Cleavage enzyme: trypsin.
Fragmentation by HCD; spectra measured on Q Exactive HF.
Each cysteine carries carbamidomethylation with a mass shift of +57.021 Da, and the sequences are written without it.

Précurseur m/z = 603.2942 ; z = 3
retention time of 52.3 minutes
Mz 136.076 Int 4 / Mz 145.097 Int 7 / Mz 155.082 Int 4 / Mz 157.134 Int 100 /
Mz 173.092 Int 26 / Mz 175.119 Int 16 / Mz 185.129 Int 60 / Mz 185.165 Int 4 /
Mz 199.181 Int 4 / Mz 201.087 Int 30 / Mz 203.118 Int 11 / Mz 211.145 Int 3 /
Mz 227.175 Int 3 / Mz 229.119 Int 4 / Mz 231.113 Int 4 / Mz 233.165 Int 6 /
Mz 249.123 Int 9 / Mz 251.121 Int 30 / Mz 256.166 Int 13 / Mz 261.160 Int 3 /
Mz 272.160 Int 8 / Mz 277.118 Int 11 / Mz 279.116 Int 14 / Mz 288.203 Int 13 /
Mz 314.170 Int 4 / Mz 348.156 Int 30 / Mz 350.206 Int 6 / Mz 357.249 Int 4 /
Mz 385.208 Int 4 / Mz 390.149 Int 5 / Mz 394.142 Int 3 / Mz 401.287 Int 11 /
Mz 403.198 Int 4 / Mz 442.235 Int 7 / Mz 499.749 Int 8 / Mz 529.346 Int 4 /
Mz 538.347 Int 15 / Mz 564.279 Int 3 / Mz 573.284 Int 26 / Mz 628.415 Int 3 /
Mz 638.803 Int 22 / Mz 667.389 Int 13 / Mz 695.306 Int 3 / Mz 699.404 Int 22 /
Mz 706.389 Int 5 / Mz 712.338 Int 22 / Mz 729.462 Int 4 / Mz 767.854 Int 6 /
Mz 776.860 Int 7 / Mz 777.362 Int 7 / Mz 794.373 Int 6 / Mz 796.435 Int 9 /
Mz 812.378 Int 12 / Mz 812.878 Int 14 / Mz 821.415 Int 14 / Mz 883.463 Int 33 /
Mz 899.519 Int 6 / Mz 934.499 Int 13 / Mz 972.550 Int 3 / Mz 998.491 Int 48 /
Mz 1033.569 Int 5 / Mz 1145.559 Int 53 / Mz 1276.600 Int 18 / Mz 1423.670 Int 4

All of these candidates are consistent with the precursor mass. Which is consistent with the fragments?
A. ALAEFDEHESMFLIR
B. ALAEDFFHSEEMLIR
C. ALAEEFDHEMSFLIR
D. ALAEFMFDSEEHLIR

D
Matched b and y ions per candidate: 12 for A, 11 for B, 10 for C and 21 for D.

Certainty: high
Peak annotations: 157.134 -> a2, 173.092 -> AE-28 internal, 175.119 -> y1, 185.129 -> b2, 199.181 -> LI-28 internal, 201.087 -> AE internal, 227.175 -> LI internal, 249.123 -> EF-28 internal, 251.121 -> FM-28 internal, 256.166 -> b3, 261.160 -> y4-17^2, 277.118 -> EF internal, 279.116 -> FM internal, 288.203 -> y2, 314.170 -> LAE internal, 348.156 -> AEF internal, 385.208 -> b4, 394.142 -> MFD internal, 401.287 -> y3, 442.235 -> y7^2, 499.749 -> y8^2, 538.347 -> y4, 564.279 -> y9-18^2, 573.284 -> y9^2, 638.803 -> y10^2, 667.389 -> y5, 712.338 -> y11^2, 767.854 -> y12-18^2, 776.860 -> y12^2, 777.362 -> y12^2 13C, 796.435 -> y6, 812.378 -> y13^2, 812.878 -> y13^2 13C, 883.463 -> y7, 998.491 -> y8, 1145.559 -> y9, 1276.600 -> y10, 1423.670 -> y11
Probable second peptide in the scan: LFADTM(ox)VITVPASSPIK [z=3] - 357.249 -> y3, 695.306 -> b6, 699.404 -> y7, 794.373 -> b7, 899.519 -> y9